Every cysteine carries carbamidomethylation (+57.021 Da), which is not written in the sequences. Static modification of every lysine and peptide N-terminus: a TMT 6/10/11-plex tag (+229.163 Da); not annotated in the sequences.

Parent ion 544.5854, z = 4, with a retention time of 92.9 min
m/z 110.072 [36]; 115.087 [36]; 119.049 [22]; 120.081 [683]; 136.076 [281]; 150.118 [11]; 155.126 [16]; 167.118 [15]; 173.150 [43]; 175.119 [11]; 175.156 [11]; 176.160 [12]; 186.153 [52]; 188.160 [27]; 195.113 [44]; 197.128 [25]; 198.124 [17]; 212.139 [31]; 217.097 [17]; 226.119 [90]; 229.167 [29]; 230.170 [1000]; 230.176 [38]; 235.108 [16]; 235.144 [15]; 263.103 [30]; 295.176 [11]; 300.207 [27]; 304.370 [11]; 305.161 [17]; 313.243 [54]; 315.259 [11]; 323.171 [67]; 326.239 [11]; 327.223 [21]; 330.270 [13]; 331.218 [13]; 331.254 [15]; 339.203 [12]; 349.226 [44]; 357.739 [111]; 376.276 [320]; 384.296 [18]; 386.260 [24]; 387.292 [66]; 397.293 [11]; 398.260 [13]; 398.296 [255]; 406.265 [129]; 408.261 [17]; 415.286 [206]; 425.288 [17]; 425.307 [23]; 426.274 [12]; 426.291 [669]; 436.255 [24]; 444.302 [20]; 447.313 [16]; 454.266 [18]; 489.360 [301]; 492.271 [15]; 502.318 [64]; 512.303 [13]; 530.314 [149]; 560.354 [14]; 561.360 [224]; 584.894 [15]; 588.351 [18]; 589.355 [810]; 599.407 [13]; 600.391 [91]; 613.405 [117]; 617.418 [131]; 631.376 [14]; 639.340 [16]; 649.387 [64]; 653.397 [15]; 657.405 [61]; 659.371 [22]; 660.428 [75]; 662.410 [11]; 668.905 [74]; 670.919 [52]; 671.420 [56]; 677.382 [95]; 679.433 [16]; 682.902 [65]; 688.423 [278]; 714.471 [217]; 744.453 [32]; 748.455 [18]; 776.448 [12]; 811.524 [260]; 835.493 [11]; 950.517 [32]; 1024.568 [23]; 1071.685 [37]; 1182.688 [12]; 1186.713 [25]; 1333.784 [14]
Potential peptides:
1. PVYVFDGKPPQLK: 99%
Theoretical neutral mass: 2174.3072 Da | Precursor mass error: +2.4 ppm | Explained intensity: 84% | Backbone bonds with an ion: 12 of 12 | Protein: Flap endonuclease 1 (FEN1, P39748) | Taxon: Homo sapiens | Observed mass: 2174.312 Da
What each peak is: 376.276: y1+, 489.360: y2+, 617.418: y3+, 714.471: y4+, 357.739: y4++, 811.524: y5+, 406.265: y5++, 584.894: y6++, 613.405: y7++, 670.919: y8++, 744.453: y9++, 327.223: b1+, 426.291: b2+, 589.355: b3+, 688.423: b4+, 835.493: b5+, 950.517: b6+, 682.902: b8++, 599.407: y3-H2O+, 600.391: y3-NH3+, 349.226: y4-NH3++, 662.410: y8-NH3++, 398.296: a2+, 561.360: a3+, 660.428: a4+, 167.118: internal PP-CO, 195.113: internal PP, 198.124: internal PQ-CO, 226.119: internal PQ, 235.108: internal FD-CO, 263.103: internal FD, 323.171: internal PPQ, 339.203: internal PQL, 387.292: internal GK-CO, 415.286: internal GK, 436.255: internal PPQL, 530.314: internal DGK, 677.382: internal FDGK, 120.081: imm. F, 136.076: imm. Y, 230.170: intact tag, 671.420: y8++ isotope

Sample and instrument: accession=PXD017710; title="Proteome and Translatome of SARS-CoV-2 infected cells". The sample was prepared from Homo sapiens. Proteolysis: trypsin. Run on Q Exactive HF, fragmented with HCD.